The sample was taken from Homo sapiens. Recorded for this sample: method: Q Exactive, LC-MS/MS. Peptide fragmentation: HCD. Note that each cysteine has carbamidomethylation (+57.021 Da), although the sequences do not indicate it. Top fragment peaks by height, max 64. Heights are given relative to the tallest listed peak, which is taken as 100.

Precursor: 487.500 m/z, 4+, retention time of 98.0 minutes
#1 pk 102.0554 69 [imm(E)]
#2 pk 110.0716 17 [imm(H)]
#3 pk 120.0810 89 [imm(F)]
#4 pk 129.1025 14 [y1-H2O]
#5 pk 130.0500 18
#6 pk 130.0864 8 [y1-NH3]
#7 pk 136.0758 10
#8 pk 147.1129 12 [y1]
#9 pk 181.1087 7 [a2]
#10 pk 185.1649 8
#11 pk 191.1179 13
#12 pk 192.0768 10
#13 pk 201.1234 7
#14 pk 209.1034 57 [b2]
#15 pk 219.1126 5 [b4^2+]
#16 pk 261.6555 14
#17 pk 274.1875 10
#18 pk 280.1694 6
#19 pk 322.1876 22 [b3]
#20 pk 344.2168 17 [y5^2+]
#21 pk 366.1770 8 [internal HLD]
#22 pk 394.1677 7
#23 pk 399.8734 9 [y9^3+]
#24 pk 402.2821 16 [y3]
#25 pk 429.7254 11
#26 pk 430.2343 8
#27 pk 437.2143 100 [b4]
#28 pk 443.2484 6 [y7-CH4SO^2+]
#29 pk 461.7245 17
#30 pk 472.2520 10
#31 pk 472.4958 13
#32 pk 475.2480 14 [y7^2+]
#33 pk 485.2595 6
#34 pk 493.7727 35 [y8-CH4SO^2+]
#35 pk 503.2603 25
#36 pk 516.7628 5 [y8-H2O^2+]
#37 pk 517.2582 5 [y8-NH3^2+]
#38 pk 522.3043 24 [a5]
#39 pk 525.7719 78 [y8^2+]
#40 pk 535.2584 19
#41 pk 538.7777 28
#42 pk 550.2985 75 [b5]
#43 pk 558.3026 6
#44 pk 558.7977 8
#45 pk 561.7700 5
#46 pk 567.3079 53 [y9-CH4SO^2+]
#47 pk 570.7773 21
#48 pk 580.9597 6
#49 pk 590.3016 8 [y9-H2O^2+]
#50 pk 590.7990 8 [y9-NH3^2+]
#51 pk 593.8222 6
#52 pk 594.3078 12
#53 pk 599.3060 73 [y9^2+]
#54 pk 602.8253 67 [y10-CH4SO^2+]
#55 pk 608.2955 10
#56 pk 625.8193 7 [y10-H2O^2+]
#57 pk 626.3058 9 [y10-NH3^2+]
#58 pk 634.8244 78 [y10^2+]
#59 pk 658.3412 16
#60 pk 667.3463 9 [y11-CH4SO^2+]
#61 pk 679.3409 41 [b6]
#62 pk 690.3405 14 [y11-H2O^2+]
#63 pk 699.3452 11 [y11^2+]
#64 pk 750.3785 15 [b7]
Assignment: AHLDIEAFTM[Oxidation]DREVRK - very strong
Chemical formula: C83H135N25O27S; Calculated monoisotopic mass: 1945.9680 Da; Explained intensity: 77%; Cleavages seen: 11 of 15; From protein: Argininosuccinate synthase (ASS1, P00966); Position in protein: 293-308; Protein's organism: Homo sapiens; Observed mass: 1945.971 Da; Stretches of unproven order: A1-H2, M10-D11, R12-E13, V14-R15